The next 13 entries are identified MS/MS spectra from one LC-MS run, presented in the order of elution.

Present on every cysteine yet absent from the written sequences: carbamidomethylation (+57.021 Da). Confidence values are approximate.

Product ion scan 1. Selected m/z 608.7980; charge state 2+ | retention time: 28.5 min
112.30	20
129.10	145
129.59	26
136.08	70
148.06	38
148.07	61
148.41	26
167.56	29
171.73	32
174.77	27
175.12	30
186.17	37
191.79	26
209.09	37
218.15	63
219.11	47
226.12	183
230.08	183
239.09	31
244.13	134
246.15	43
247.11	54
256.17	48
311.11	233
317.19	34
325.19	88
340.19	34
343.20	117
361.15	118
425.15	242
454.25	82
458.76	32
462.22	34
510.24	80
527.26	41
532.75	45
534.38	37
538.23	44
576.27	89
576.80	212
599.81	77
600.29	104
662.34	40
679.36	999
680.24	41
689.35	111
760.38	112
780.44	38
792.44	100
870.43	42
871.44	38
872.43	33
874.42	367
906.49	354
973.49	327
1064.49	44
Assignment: YM[Oxidation]NLPQHAAR (99%)
Modified residues: oxidation on M2; Calculated mass: 1215.5819 Da; Taxon: Caenorhabditis elegans; Measured neutral mass: 1215.581 Da
Peak labels:
112.30	20	unknown
129.10	145	unknown
129.59	26	unknown
136.08	70	immonium Y
148.06	38	unknown
148.07	61	unknown
148.41	26	unknown
167.56	29	unknown
171.73	32	unknown
174.77	27	unknown
175.12	30	y1
186.17	37	unknown
191.79	26	unknown
209.09	37	unknown
218.15	63	unknown
219.11	47	unknown
226.12	183	internal PQ
230.08	183	unknown
239.09	31	unknown
244.13	134	unknown
246.15	43	y2
247.11	54	b2-CH4SO
256.17	48	unknown
311.11	233	b2
317.19	34	y3
325.19	88	internal NLP
340.19	34	y6^2
343.20	117	unknown
361.15	118	b3-CH4SO
425.15	242	b3
454.25	82	y4
458.76	32	unknown
462.22	34	unknown
510.24	80	a4
527.26	41	y9^2
532.75	45	unknown
534.38	37	unknown
538.23	44	b4
576.27	89	unknown
576.80	212	parent-CH4SO^2
599.81	77	unknown
600.29	104	parent-NH3^2
662.34	40	y6-NH3
679.36	999	y6
680.24	41	unknown
689.35	111	unknown
760.38	112	unknown
780.44	38	unknown
792.44	100	y7
870.43	42	unknown
871.44	38	unknown
872.43	33	unknown
874.42	367	unknown
906.49	354	y8
973.49	327	unknown
1064.49	44	unknown
Probably co-isolated: DKVNALNDEAK (2+, m/z 608.81): 218.15 (y2); 244.13 (b2); 343.20 (b3); 462.22 (y4); 576.27 (y5); 689.35 (y6); 760.38 (y7); 870.43 (b8); 874.42 (y8); 973.49 (y9)

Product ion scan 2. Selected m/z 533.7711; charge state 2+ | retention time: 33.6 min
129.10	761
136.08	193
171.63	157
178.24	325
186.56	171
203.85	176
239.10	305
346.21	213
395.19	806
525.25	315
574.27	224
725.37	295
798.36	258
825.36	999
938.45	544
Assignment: KICDGFQAK (99%)
Modified residues: only the fixed ones; Calculated mass: 1065.5277 Da; Taxon: Caenorhabditis elegans; Measured neutral mass: 1065.528 Da
Peak labels:
129.10	761	y1-H2O
136.08	193	unknown
171.63	157	unknown
178.24	325	unknown
186.56	171	unknown
203.85	176	unknown
239.10	305	unknown
346.21	213	y3
395.19	806	unknown
525.25	315	parent-NH3^2
574.27	224	b5
725.37	295	unknown
798.36	258	unknown
825.36	999	y7
938.45	544	y8

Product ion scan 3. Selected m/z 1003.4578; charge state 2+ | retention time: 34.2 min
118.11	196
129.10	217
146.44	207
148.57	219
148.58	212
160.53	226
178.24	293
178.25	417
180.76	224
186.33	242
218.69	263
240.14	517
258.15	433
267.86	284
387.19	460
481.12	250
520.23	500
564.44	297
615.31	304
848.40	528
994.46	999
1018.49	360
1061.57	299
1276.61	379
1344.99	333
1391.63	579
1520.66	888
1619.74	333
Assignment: EKEVEDEEAVEAKDEEK (99%)
Modified residues: none; Calculated mass: 2004.9011 Da; Taxon: Caenorhabditis elegans; Measured neutral mass: 2004.901 Da
Peak labels:
118.11	196	unknown
129.10	217	y1-H2O
146.44	207	unknown
148.57	219	unknown
148.58	212	unknown
160.53	226	unknown
178.24	293	unknown
178.25	417	unknown
180.76	224	unknown
186.33	242	unknown
218.69	263	unknown
240.14	517	b2-H2O
258.15	433	b2
267.86	284	unknown
387.19	460	b3
481.12	250	unknown
520.23	500	y4
564.44	297	unknown
615.31	304	b5
848.40	528	y7
994.46	999	parent-H2O^2
1018.49	360	y9
1061.57	299	unknown
1276.61	379	y11
1344.99	333	unknown
1391.63	579	y12
1520.66	888	y13
1619.74	333	y14

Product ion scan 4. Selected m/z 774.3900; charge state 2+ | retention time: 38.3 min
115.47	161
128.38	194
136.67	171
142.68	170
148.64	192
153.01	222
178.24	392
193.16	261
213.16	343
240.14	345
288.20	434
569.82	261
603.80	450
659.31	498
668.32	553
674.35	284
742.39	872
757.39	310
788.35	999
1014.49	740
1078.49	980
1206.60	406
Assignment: VLEKEQM[Oxidation]EQELR (90%)
Modified residues: oxidation on M7; Calculated mass: 1546.7661 Da; Taxon: Caenorhabditis elegans; Measured neutral mass: 1546.765 Da
Peak labels:
115.47	161	unknown
128.38	194	unknown
136.67	171	unknown
142.68	170	unknown
148.64	192	unknown
153.01	222	unknown
178.24	392	unknown
193.16	261	unknown
213.16	343	b2
240.14	345	unknown
288.20	434	y2
569.82	261	unknown
603.80	450	y9^2
659.31	498	y10-H2O^2
668.32	553	y10^2
674.35	284	y5
742.39	872	parent-CH4SO^2
757.39	310	y6-CH4SO
788.35	999	unknown
1014.49	740	y8-CH4SO
1078.49	980	y8
1206.60	406	y9

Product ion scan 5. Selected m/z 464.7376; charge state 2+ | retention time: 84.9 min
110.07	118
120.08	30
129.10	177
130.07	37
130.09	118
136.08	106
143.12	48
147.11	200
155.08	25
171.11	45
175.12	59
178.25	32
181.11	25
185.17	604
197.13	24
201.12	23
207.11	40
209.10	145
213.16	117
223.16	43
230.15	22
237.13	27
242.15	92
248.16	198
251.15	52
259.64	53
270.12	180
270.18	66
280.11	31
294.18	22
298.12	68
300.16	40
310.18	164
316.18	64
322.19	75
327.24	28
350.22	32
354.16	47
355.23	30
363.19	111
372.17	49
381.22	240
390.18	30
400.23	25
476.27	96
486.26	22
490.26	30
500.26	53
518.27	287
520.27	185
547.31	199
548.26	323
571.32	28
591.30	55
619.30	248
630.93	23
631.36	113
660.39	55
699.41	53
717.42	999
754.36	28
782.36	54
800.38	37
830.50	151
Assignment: [Gln->pyro-Glu]-QWLHAYK (99%)
Modified residues: cyclisation to pyroglutamate on the N-terminus; Calculated mass: 927.4603 Da; Taxon: Caenorhabditis elegans; Measured neutral mass: 927.461 Da
Peak labels:
110.07	118	immonium H
120.08	30	unknown
129.10	177	y1-H2O
130.07	37	unknown
130.09	118	y1-NH3
136.08	106	immonium Y
143.12	48	unknown
147.11	200	y1
155.08	25	unknown
171.11	45	unknown
175.12	59	unknown
178.25	32	unknown
181.11	25	unknown
185.17	604	unknown
197.13	24	unknown
201.12	23	unknown
207.11	40	unknown
209.10	145	unknown
213.16	117	unknown
223.16	43	unknown
230.15	22	unknown
237.13	27	unknown
242.15	92	unknown
248.16	198	unknown
251.15	52	unknown
259.64	53	y4^2
270.12	180	a2
270.18	66	unknown
280.11	31	b2-H2O
294.18	22	unknown
298.12	68	b2
300.16	40	unknown
310.18	164	y2
316.18	64	y5^2
322.19	75	internal LHA
327.24	28	unknown
350.22	32	unknown
354.16	47	unknown
355.23	30	unknown
363.19	111	unknown
372.17	49	internal HAY
381.22	240	y3
390.18	30	unknown
400.23	25	unknown
476.27	96	unknown
486.26	22	unknown
490.26	30	unknown
500.26	53	y4-H2O
518.27	287	y4
520.27	185	a4
547.31	199	unknown
548.26	323	b4
571.32	28	unknown
591.30	55	a5
619.30	248	b5
630.93	23	unknown
631.36	113	y5
660.39	55	unknown
699.41	53	unknown
717.42	999	unknown
754.36	28	a6
782.36	54	b6
800.38	37	unknown
830.50	151	unknown
Probably co-isolated: VIGIALDTK (2+, m/z 465.29): 213.16 (b2); 248.16 (y2); 270.18 (b3); 363.19 (y3); 476.27 (y4); 547.31 (y5); 660.39 (y6); 717.42 (y7); 830.50 (y8)

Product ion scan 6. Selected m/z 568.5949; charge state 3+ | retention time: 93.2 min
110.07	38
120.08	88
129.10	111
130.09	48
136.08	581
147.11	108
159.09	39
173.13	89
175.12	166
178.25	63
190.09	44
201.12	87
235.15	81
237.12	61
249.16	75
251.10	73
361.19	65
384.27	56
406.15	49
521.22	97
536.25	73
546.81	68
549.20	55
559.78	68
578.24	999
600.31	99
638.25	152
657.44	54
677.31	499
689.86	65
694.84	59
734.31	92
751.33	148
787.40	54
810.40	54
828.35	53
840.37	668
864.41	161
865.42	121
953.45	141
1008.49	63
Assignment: YSNSDAIIYVGCGER (99%)
Modified residues: only the fixed ones; Calculated mass: 1702.7621 Da; Taxon: Caenorhabditis elegans; Measured neutral mass: 1702.763 Da
Peak labels:
110.07	38	unknown
120.08	88	unknown
129.10	111	unknown
130.09	48	unknown
136.08	581	immonium Y
147.11	108	unknown
159.09	39	unknown
173.13	89	unknown
175.12	166	y1
178.25	63	unknown
190.09	44	unknown
201.12	87	unknown
235.15	81	unknown
237.12	61	unknown
249.16	75	unknown
251.10	73	b2
361.19	65	y3
384.27	56	unknown
406.15	49	unknown
521.22	97	y4
536.25	73	unknown
546.81	68	unknown
549.20	55	b5-H2O
559.78	68	unknown
578.24	999	y5
600.31	99	unknown
638.25	152	b6
657.44	54	unknown
677.31	499	y6
689.86	65	unknown
694.84	59	unknown
734.31	92	b7-NH3
751.33	148	b7
787.40	54	unknown
810.40	54	unknown
828.35	53	unknown
840.37	668	y7
864.41	161	b8
865.42	121	unknown
953.45	141	y8
1008.49	63	unknown

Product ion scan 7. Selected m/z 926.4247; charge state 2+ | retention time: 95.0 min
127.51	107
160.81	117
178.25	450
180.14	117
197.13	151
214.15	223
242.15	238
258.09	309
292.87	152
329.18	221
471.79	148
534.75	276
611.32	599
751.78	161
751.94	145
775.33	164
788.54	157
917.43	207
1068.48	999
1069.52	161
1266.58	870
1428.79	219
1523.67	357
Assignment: QLSPCPTPCAEPYGFK (90%)
Modified residues: only the fixed ones; Calculated mass: 1850.8331 Da; Taxon: Caenorhabditis elegans; Measured neutral mass: 1850.835 Da
Peak labels:
127.51	107	unknown
160.81	117	unknown
178.25	450	unknown
180.14	117	unknown
197.13	151	unknown
214.15	223	a2
242.15	238	b2
258.09	309	internal PC
292.87	152	unknown
329.18	221	b3
471.79	148	unknown
534.75	276	y9^2
611.32	599	y5
751.78	161	unknown
751.94	145	unknown
775.33	164	unknown
788.54	157	unknown
917.43	207	parent-H2O^2
1068.48	999	y9
1069.52	161	unknown
1266.58	870	y11
1428.79	219	unknown
1523.67	357	y13

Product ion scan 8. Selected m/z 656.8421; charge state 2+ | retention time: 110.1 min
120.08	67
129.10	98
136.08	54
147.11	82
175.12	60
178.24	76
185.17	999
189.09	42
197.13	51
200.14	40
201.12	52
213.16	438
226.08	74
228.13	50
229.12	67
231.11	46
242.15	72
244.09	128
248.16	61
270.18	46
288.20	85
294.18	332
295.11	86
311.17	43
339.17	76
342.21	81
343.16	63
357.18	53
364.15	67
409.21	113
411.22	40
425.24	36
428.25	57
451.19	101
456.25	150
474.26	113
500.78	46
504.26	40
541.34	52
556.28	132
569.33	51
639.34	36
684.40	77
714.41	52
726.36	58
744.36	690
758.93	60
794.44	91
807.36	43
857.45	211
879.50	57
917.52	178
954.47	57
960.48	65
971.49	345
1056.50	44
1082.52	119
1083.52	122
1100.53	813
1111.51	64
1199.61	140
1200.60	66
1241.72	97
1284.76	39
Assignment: IVENISTFDFK (99%)
Modified residues: none; Calculated mass: 1311.6711 Da; Taxon: Caenorhabditis elegans; Measured neutral mass: 1311.670 Da
Peak labels:
120.08	67	immonium F
129.10	98	y1-H2O
136.08	54	unknown
147.11	82	y1
175.12	60	unknown
178.24	76	unknown
185.17	999	a2
189.09	42	internal ST
197.13	51	unknown
200.14	40	internal NI-CO
201.12	52	internal IS
213.16	438	b2
226.08	74	internal EN-H2O
228.13	50	internal NI
229.12	67	internal VE
231.11	46	unknown
242.15	72	unknown
244.09	128	internal EN
248.16	61	unknown
270.18	46	unknown
288.20	85	unknown
294.18	332	y2
295.11	86	unknown
311.17	43	unknown
339.17	76	internal ENI-H2O
342.21	81	b3
343.16	63	internal VEN
357.18	53	internal ENI
364.15	67	internal TFD
409.21	113	y3
411.22	40	unknown
425.24	36	unknown
428.25	57	a4
451.19	101	internal STFD
456.25	150	b4
474.26	113	unknown
500.78	46	unknown
504.26	40	unknown
541.34	52	a5
556.28	132	y4
569.33	51	b5
639.34	36	b6-NH3
684.40	77	unknown
714.41	52	unknown
726.36	58	y6-H2O
744.36	690	y6
758.93	60	unknown
794.44	91	unknown
807.36	43	unknown
857.45	211	y7
879.50	57	unknown
917.52	178	unknown
954.47	57	y8-NH3
960.48	65	unknown
971.49	345	y8
1056.50	44	unknown
1082.52	119	y9-H2O
1083.52	122	y9-NH3
1100.53	813	y9
1111.51	64	unknown
1199.61	140	y10
1200.60	66	unknown
1241.72	97	unknown
1284.76	39	unknown

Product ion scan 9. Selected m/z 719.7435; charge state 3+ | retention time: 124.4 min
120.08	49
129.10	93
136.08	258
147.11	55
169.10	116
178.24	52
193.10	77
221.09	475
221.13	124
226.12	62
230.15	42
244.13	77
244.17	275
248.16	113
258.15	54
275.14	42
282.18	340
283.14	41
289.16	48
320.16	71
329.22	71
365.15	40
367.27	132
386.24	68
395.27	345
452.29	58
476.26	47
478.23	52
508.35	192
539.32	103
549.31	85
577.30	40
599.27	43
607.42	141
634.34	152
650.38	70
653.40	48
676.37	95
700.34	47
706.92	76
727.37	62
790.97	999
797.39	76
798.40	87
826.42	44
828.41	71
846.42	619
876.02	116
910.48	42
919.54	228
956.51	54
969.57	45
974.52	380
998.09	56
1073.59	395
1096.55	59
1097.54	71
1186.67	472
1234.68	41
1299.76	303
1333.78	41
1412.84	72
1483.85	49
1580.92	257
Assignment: YGVSGIPALIIVKPDGTEVTK (99%)
Modified residues: none; Calculated mass: 2156.2093 Da; Taxon: Caenorhabditis elegans; Measured neutral mass: 2156.209 Da
Peak labels:
120.08	49	unknown
129.10	93	y1-H2O
136.08	258	immonium Y
147.11	55	y1
169.10	116	internal PA
178.24	52	unknown
193.10	77	a2
221.09	475	b2
221.13	124	unknown
226.12	62	internal GVS-H2O
230.15	42	y2-H2O
244.13	77	internal GVS
244.17	275	unknown
248.16	113	y2
258.15	54	internal SGI
275.14	42	unknown
282.18	340	internal IPA
283.14	41	unknown
289.16	48	unknown
320.16	71	b3
329.22	71	y3-H2O
365.15	40	unknown
367.27	132	unknown
386.24	68	unknown
395.27	345	internal IPAL
452.29	58	unknown
476.26	47	unknown
478.23	52	unknown
508.35	192	internal PALII
539.32	103	unknown
549.31	85	a6
577.30	40	b6
599.27	43	internal PDGTEV
607.42	141	internal PALIIV
634.34	152	y6
650.38	70	y12^2
653.40	48	unknown
676.37	95	unknown
700.34	47	unknown
706.92	76	y13^2
727.37	62	unknown
790.97	999	unknown
797.39	76	unknown
798.40	87	unknown
826.42	44	unknown
828.41	71	y8-H2O
846.42	619	y8
876.02	116	y17^2
910.48	42	unknown
919.54	228	y18^2
956.51	54	y9-H2O
969.57	45	unknown
974.52	380	y9
998.09	56	unknown
1073.59	395	y10
1096.55	59	unknown
1097.54	71	unknown
1186.67	472	y11
1234.68	41	unknown
1299.76	303	y12
1333.78	41	unknown
1412.84	72	y13
1483.85	49	unknown
1580.92	257	b16

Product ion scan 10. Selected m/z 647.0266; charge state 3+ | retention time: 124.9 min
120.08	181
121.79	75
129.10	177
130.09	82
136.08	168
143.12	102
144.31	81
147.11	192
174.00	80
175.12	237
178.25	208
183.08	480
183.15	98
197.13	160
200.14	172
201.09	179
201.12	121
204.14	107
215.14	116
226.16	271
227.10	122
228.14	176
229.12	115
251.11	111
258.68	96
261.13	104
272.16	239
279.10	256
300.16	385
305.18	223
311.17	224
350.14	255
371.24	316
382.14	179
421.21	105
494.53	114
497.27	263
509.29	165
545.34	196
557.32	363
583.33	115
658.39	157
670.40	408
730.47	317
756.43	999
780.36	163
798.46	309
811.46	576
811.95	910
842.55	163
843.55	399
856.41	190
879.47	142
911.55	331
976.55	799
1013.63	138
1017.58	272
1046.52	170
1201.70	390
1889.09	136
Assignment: [Acetyl]-SAVQPVNPKPFLNSLTGK (90%)
Modified residues: acetylation on the N-terminus; Calculated mass: 1938.0575 Da; Taxon: Caenorhabditis elegans; Measured neutral mass: 1938.058 Da
Peak labels:
120.08	181	immonium F
121.79	75	unknown
129.10	177	y1-H2O
130.09	82	y1-NH3
136.08	168	unknown
143.12	102	unknown
144.31	81	unknown
147.11	192	y1
174.00	80	unknown
175.12	237	unknown
178.25	208	unknown
183.08	480	b2-H2O
183.15	98	unknown
197.13	160	internal PV
200.14	172	internal VQ-CO
201.09	179	b2
201.12	121	y4-NH3^2
204.14	107	y2
215.14	116	internal LT
226.16	271	internal PK
227.10	122	unknown
228.14	176	internal VQ
229.12	115	unknown
251.11	111	unknown
258.68	96	unknown
261.13	104	unknown
272.16	239	a3
279.10	256	unknown
300.16	385	b3
305.18	223	y3
311.17	224	internal PVN
350.14	255	unknown
371.24	316	unknown
382.14	179	unknown
421.21	105	unknown
494.53	114	unknown
497.27	263	unknown
509.29	165	unknown
545.34	196	unknown
557.32	363	unknown
583.33	115	unknown
658.39	157	unknown
670.40	408	unknown
730.47	317	unknown
756.43	999	y14^2
780.36	163	unknown
798.46	309	unknown
811.46	576	y15-H2O^2
811.95	910	y15-NH3^2
842.55	163	unknown
843.55	399	unknown
856.41	190	unknown
879.47	142	unknown
911.55	331	unknown
976.55	799	y9
1013.63	138	unknown
1017.58	272	unknown
1046.52	170	unknown
1201.70	390	y11
1889.09	136	unknown

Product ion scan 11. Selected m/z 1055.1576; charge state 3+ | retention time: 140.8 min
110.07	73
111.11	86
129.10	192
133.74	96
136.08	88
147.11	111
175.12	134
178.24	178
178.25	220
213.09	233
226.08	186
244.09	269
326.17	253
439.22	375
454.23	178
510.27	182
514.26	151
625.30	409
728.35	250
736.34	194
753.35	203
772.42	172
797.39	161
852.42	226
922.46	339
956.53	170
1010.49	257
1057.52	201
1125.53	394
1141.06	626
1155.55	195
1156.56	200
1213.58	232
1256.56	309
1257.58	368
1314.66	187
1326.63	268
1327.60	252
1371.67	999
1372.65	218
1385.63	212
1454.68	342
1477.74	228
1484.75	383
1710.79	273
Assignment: VGLNFLDHCVGNQPDLQMDSAVQWYEK (90%)
Modified residues: only the fixed ones; Calculated mass: 3162.4539 Da; Taxon: Caenorhabditis elegans; Measured neutral mass: 3162.451 Da
Peak labels:
110.07	73	immonium H
111.11	86	unknown
129.10	192	a2
133.74	96	unknown
136.08	88	immonium Y
147.11	111	y1
175.12	134	unknown
178.24	178	unknown
178.25	220	unknown
213.09	233	unknown
226.08	186	unknown
244.09	269	unknown
326.17	253	internal PDL
439.22	375	y3
454.23	178	internal QPDL
510.27	182	unknown
514.26	151	b5-NH3
625.30	409	y4
728.35	250	unknown
736.34	194	y5-NH3
753.35	203	y5
772.42	172	unknown
797.39	161	unknown
852.42	226	y6
922.46	339	unknown
956.53	170	unknown
1010.49	257	y8
1057.52	201	unknown
1125.53	394	y9
1141.06	626	unknown
1155.55	195	b10
1156.56	200	b10+i
1213.58	232	unknown
1256.56	309	y10
1257.58	368	unknown
1314.66	187	unknown
1326.63	268	b12
1327.60	252	unknown
1371.67	999	unknown
1372.65	218	unknown
1385.63	212	unknown
1454.68	342	b13
1477.74	228	unknown
1484.75	383	unknown
1710.79	273	unknown

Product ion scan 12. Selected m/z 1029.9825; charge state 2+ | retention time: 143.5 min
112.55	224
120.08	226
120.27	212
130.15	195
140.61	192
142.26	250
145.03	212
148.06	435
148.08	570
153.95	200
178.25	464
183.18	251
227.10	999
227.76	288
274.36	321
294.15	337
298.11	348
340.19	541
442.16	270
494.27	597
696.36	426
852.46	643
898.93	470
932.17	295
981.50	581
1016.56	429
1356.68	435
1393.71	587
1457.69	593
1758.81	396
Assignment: DFPELTM[Oxidation]EVEGVTTSIM[Oxidation]K (90%)
Modified residues: oxidation on M7 and oxidation on M17; Calculated mass: 2057.9537 Da; Taxon: Caenorhabditis elegans; Measured neutral mass: 2057.950 Da
Peak labels:
112.55	224	unknown
120.08	226	immonium F
120.27	212	unknown
130.15	195	unknown
140.61	192	unknown
142.26	250	unknown
145.03	212	unknown
148.06	435	unknown
148.08	570	unknown
153.95	200	unknown
178.25	464	unknown
183.18	251	unknown
227.10	999	unknown
227.76	288	unknown
274.36	321	unknown
294.15	337	y2
298.11	348	unknown
340.19	541	internal PEL
442.16	270	unknown
494.27	597	y4
696.36	426	y6
852.46	643	y8
898.93	470	y16^2
932.17	295	unknown
981.50	581	y9
1016.56	429	y10-CH4SO
1356.68	435	unknown
1393.71	587	unknown
1457.69	593	y13
1758.81	396	unknown

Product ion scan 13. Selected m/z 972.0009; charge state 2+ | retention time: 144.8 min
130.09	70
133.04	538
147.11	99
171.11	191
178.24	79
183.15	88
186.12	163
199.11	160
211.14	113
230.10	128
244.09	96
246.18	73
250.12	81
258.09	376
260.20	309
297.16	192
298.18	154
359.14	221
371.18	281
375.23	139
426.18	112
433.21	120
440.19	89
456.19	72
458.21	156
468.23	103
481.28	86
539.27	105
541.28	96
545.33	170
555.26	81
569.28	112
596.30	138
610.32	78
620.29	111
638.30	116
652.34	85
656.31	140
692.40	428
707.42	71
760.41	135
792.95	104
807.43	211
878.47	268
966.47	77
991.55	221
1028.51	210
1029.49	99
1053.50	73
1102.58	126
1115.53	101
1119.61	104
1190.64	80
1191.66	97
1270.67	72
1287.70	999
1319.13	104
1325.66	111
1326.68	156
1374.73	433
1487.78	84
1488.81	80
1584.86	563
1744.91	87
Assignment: TPCPLSPAQLADFGLDIK (99%)
Modified residues: only the fixed ones; Calculated mass: 1941.9870 Da; Taxon: Caenorhabditis elegans; Measured neutral mass: 1941.987 Da
Peak labels:
130.09	70	y1-NH3
133.04	538	immonium C(cam)
147.11	99	y1
171.11	191	a2
178.24	79	unknown
183.15	88	internal PL-CO
186.12	163	unknown
199.11	160	b2
211.14	113	internal PL
230.10	128	internal PC-CO
244.09	96	unknown
246.18	73	unknown
250.12	81	unknown
258.09	376	internal PC
260.20	309	y2
297.16	192	internal PAQ
298.18	154	internal PLS
359.14	221	b3
371.18	281	internal CPL
375.23	139	y3
426.18	112	unknown
433.21	120	internal DFGL
440.19	89	unknown
456.19	72	b4
458.21	156	internal CPLS
468.23	103	internal PCPL
481.28	86	internal PAQLA
539.27	105	unknown
541.28	96	a5
545.33	170	y5
555.26	81	internal PCPLS
569.28	112	b5
596.30	138	internal PAQLAD
610.32	78	unknown
620.29	111	unknown
638.30	116	b6-H2O
652.34	85	unknown
656.31	140	b6
692.40	428	y6
707.42	71	unknown
760.41	135	unknown
792.95	104	unknown
807.43	211	y7
878.47	268	y8
966.47	77	unknown
991.55	221	y9
1028.51	210	unknown
1029.49	99	unknown
1053.50	73	unknown
1102.58	126	y10-NH3
1115.53	101	unknown
1119.61	104	y10
1190.64	80	y11
1191.66	97	unknown
1270.67	72	y12-NH3
1287.70	999	y12
1319.13	104	unknown
1325.66	111	unknown
1326.68	156	unknown
1374.73	433	y13
1487.78	84	unknown
1488.81	80	unknown
1584.86	563	y15
1744.91	87	y16

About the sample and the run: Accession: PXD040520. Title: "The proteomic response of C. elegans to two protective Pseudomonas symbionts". Sampled organism(s): Caenorhabditis elegans. Recorded for this sample: material: whole body; genotype: wild type; treatment: Escherichia coli OP50 (control); time: 12 h post L4 (young adult); medium: peptone-free medium plates. The protein sample was treated with trypsin for digestion. Spectra were acquired by HCD fragmentation; the instrument was Orbitrap Fusion Lumos.